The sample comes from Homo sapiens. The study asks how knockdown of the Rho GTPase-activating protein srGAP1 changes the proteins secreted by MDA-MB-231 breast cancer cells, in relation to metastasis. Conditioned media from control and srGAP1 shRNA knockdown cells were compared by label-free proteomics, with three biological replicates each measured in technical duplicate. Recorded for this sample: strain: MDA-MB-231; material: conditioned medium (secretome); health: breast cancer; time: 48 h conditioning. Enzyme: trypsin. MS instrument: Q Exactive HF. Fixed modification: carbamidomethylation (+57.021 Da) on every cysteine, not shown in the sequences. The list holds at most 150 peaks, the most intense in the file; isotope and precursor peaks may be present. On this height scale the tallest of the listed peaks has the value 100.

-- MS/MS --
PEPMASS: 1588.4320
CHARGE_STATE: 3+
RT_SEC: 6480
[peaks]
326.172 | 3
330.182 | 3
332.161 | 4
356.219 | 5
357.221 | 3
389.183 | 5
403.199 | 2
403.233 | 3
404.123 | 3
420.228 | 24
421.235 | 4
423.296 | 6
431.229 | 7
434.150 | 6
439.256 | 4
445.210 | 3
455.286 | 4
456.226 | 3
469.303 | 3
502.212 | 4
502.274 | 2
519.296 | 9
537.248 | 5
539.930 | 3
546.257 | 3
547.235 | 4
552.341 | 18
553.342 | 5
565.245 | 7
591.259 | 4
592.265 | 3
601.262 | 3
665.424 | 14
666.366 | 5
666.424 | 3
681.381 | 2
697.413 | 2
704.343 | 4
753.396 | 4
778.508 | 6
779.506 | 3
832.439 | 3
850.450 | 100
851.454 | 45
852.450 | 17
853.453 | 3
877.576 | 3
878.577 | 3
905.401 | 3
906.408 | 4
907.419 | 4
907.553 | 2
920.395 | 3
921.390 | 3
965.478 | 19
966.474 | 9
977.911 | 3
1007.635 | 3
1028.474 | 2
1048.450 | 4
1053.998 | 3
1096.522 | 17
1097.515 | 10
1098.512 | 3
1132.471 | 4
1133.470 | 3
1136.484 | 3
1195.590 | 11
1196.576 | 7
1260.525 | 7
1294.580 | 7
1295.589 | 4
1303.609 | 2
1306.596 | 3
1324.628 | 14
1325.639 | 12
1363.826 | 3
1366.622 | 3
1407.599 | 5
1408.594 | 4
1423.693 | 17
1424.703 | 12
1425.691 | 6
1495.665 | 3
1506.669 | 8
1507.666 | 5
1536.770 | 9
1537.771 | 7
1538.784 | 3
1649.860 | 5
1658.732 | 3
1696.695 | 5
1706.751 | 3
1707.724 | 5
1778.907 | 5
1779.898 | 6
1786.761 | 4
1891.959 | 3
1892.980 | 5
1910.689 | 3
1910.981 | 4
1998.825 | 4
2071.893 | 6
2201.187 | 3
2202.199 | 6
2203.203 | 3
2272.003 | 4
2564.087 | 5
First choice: GCSFLPDPYQKQCDQFVAEYEPVLIEILVEVMDPSFVCLK - 90%
PTMs: only the fixed ones; Chemical formula: C216H328N48O65S4; Theoretical neutral mass: 4762.2719 Da; Error: +0.5 ppm; Explained intensity: 70%; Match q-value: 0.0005; Source protein: Prosaposin (PSAP, P07602); Location: 439-478; Protein's organism: Homo sapiens; Measured neutral mass: 4762.274 Da
Peak annotations:
ion	m/z
int(LPD)	326.17
int(PSF)	332.16
int(LIE)	356.22
int(LIE) isotope	357.22
int(PYQ)	389.18
y3-NH3	403.20
int(QCD)	404.12
y3	420.23
y3 isotope	421.24
int(PVLI)	423.30
int(PSFV)	431.23
b4-H2O	434.15
int(EPVL)	439.26
int(VLIE)	455.29
int(LIEI)	469.30
y4-NH3	502.27
y4	519.30
a5	537.25
b5-H2O	547.24
int(PVLIE)	552.34
int(PVLIE) isotope	553.34
b5	565.25
int(PSFVC)	591.26
int(PDPYQ)	601.26
int(PVLIEI)	665.42
y5	666.37
int(PVLIEI) isotope	666.42
int(PSFVCL)	704.34
y6	753.40
y7-H2O	832.44
y7	850.45
y7 isotope	851.45
y7 2nd isotope	852.45
y7 3rd isotope	853.45
y8	965.48
y8 isotope	966.47
b16-NH3(2+)	977.91
y9	1096.52
y10	1195.59
y11	1324.63
y11 isotope	1325.64
y12	1423.69
y12 isotope	1424.70
y13	1536.77
y13 isotope	1537.77
y13 2nd isotope	1538.78
y14	1649.86
b14	1696.70
y15	1778.91
y15 isotope	1779.90
y19	2201.19
y19 isotope	2202.20
y19 2nd isotope	2203.20